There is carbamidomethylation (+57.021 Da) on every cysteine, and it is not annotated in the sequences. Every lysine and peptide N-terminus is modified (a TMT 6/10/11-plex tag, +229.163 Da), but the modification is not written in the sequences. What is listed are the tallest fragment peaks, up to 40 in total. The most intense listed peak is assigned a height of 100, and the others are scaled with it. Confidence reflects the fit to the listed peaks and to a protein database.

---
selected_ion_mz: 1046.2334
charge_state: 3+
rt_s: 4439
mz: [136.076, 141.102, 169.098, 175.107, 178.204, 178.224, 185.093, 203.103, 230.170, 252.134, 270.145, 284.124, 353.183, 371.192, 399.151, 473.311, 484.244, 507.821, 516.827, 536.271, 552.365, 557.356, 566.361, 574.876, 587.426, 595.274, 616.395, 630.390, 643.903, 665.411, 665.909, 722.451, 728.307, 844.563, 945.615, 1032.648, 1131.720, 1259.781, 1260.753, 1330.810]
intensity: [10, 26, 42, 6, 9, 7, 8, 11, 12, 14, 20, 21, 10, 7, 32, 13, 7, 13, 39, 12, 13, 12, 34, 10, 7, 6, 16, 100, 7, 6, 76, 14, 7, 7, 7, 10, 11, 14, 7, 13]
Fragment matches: 536.27 y5 | 587.43 b1 +K | 844.56 b4 +GSI | 945.62 b5 +T | 473.31 b5++ | 1032.65 b6 +S | 516.83 b6++ | 1131.72 b7 +V | 566.36 b7++ | 1259.78 b8 +Q | 630.39 b8++ | 1330.81 b9 +A | 665.91 b9++ | 722.45 b10++ +I | 507.82 b6-H2O++ | 557.36 b7-H2O++ | 141.10 int PA-CO | 169.10 int PA | 175.11 int TT-CO | 185.09 int TT-H2O | 203.10 int TT | 252.13 int PAT-H2O | 270.15 int PAT | 284.12 int PAD | 371.19 int PATT | 399.15 int PADD | 136.08 Imm-Y | 230.17 cleaved tag
First choice: KGSITSVQAIYVPADDLTDPAPATTF
ID confidence: 90%
Modified residues: only the fixed ones; Molecular formula: C136[13C]8H228N30[15N]2O45; Error: +1.2 ppm; Explained intensity: 85%; Bonds covered: 9 of 25; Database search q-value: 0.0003; Source protein: ATP synthase F(1) complex catalytic subunit beta, mitochondrial (Atp5f1b, P56480); Taxon: Mus musculus; Precursor neutral mass: 3135.678 Da; Specificity: one end was not made by the enzyme

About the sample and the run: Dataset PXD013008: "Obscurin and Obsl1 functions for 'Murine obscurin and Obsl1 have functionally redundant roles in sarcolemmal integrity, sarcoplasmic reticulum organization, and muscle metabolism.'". The origin of the sample is Mus musculus. Conditions of this sample: run type: fraction series; material: soleus muscle. Proteolytic enzyme: trypsin. The spectra come from LTQ Orbitrap Elite, and fragmentation was by HCD.